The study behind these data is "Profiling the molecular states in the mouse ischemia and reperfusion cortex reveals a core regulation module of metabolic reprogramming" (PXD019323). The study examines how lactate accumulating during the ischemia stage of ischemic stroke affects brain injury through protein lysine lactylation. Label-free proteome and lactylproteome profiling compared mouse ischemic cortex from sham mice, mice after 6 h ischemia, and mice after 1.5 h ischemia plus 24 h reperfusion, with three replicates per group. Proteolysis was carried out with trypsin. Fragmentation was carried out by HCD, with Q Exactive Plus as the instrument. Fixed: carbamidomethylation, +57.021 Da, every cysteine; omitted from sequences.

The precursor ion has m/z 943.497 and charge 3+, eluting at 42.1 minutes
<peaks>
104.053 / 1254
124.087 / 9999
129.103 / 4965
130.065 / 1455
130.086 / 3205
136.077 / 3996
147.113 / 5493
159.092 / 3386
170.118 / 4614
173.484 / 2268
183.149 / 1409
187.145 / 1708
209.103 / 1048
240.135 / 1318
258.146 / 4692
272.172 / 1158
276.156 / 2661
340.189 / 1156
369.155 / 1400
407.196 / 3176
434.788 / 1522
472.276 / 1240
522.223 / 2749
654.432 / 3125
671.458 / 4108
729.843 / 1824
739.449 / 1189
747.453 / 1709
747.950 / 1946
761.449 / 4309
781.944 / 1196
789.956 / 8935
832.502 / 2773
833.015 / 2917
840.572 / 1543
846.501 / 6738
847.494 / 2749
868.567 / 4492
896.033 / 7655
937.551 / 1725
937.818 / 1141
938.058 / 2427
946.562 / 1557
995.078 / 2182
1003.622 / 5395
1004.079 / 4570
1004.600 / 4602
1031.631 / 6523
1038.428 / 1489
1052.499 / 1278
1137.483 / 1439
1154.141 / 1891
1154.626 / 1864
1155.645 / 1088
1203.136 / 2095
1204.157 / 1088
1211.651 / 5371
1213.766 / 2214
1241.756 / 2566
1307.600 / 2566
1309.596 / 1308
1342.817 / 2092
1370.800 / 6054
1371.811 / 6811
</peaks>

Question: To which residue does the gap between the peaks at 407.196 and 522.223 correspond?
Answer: Here the gap is 115.027, a match for aspartate (D) with its residue mass of 115.027.

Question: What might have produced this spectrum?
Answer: RGILTLK[hydroxyisobutyryl]YPIEHGIITNWDDMEK
Probability: 0.90

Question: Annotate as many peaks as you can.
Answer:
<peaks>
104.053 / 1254 immonium M
124.087 / 9999 unassigned
129.103 / 4965 y1-H2O
130.065 / 1455 unassigned
130.086 / 3205 y1-NH3
136.077 / 3996 immonium Y
147.113 / 5493 y1
159.092 / 3386 immonium W
170.118 / 4614 unassigned
173.484 / 2268 unassigned
183.149 / 1409 unassigned
187.145 / 1708 unassigned
209.103 / 1048 unassigned
240.135 / 1318 unassigned
258.146 / 4692 y2-H2O
272.172 / 1158 unassigned
276.156 / 2661 y2
340.189 / 1156 internal-PIE
369.155 / 1400 unassigned
407.196 / 3176 y3
434.788 / 1522 b7++
472.276 / 1240 unassigned
522.223 / 2749 y4
654.432 / 3125 b6
671.458 / 4108 unassigned
729.843 / 1824 y12++
739.449 / 1189 unassigned
747.453 / 1709 unassigned
747.950 / 1946 unassigned
761.449 / 4309 unassigned
781.944 / 1196 unassigned
789.956 / 8935 unassigned
832.502 / 2773 unassigned
833.015 / 2917 unassigned
840.572 / 1543 a7
846.501 / 6738 unassigned
847.494 / 2749 unassigned
868.567 / 4492 b7
896.033 / 7655 b15++
937.551 / 1725 b16-H2O++
937.818 / 1141 parent-NH3+++
938.058 / 2427 b16-NH3++
946.562 / 1557 b16++
995.078 / 2182 b17-NH3++
1003.622 / 5395 unassigned
1004.079 / 4570 unassigned
1004.600 / 4602 unassigned
1031.631 / 6523 b8
1038.428 / 1489 y8
1052.499 / 1278 unassigned
1137.483 / 1439 unassigned
1154.141 / 1891 b19++
1154.626 / 1864 unassigned
1155.645 / 1088 unassigned
1203.136 / 2095 b20-NH3++
1204.157 / 1088 unassigned
1211.651 / 5371 b20++
1213.766 / 2214 a10
1241.756 / 2566 b10
1307.600 / 2566 unassigned
1309.596 / 1308 unassigned
1342.817 / 2092 a11
1370.800 / 6054 b11
1371.811 / 6811 b11 iso1
</peaks>

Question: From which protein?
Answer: Actin, alpha skeletal muscle (Acta1, P68134), residues 64 to 86 (not unique: other genes encoding it, 5).

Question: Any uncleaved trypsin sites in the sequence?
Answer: n = 1; after R1.

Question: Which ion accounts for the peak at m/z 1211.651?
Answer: The peak at m/z 1211.651 is b20++: the first 20 residues (RGILTLKYPIEHGIITNWDD), charge 2+.

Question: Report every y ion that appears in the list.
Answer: y1, y2, y3, y4, y8 and y12.